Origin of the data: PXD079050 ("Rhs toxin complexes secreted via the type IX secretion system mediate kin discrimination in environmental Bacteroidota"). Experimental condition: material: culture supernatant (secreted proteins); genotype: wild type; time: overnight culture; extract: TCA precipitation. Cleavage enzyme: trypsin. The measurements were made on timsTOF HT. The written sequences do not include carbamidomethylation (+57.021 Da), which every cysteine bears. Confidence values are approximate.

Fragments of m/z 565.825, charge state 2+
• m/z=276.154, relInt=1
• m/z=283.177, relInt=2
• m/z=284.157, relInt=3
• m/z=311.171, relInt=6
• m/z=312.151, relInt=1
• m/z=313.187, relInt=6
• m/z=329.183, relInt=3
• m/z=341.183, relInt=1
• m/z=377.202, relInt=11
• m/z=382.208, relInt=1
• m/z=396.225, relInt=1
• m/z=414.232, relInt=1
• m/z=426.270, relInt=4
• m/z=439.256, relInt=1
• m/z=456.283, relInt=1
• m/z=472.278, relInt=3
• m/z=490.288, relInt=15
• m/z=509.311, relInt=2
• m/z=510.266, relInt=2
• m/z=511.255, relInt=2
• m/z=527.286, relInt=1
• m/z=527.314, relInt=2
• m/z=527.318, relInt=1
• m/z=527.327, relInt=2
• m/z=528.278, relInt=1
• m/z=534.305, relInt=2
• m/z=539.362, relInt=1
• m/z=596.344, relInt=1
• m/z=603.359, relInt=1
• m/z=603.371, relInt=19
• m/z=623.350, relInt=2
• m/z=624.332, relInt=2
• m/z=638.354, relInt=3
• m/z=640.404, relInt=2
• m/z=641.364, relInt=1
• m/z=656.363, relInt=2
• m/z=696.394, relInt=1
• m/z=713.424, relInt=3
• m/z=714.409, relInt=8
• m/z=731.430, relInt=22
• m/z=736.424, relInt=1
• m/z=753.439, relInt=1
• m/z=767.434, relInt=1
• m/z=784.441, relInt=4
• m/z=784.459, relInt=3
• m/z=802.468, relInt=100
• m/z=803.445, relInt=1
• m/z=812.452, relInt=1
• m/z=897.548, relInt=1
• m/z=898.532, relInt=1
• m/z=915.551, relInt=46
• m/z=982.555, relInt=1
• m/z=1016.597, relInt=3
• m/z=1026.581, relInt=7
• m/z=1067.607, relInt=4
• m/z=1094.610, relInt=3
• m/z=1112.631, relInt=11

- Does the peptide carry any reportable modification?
  Yes. Modification(s): deamidation on Q9.

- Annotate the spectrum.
  y2 +Q[Deamidated]K = 276.154 | y3 +T = 377.202 | y4 +L = 490.288 | y5 +I = 603.371 | y6 +Q = 731.430 | y7 +A = 802.468 | y8 +I = 915.551 | y9 +T = 1016.597 | b3 +NTI = 329.183 | b5 +AQ = 528.278 | b6 +I = 641.364 | y4-H2O = 472.278 | y6-H2O = 713.424 | y6-NH3 = 714.409 | y7-H2O = 784.459 | y8-H2O = 897.548 | y8-NH3 = 898.532 | b3-H2O = 311.171 | b4-H2O = 382.208 | b5-H2O = 510.266 | b5-NH3 = 511.255 | b6-H2O = 623.350 | b6-NH3 = 624.332 | internal-IAQ = 313.187 | internal-TIAQ = 414.232 | internal-IAQI = 426.270 | internal-QILT = 456.283

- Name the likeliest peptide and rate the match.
  NTIAQILTQ[Deamidated]K
How sure: near certain

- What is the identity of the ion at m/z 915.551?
  The ion observed at m/z 915.551 is y8. It represents the last 8 residues (IAQILTQK), charge 1+.

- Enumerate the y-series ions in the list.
  y2, y3, y4, y5, y6, y7, y8 and y9.

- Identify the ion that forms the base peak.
  The ion y7 gives the peak at m/z 802.468; it corresponds to the last 7 residues (AQILTQK), charge 1+.

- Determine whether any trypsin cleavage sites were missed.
  Missed sites: 0.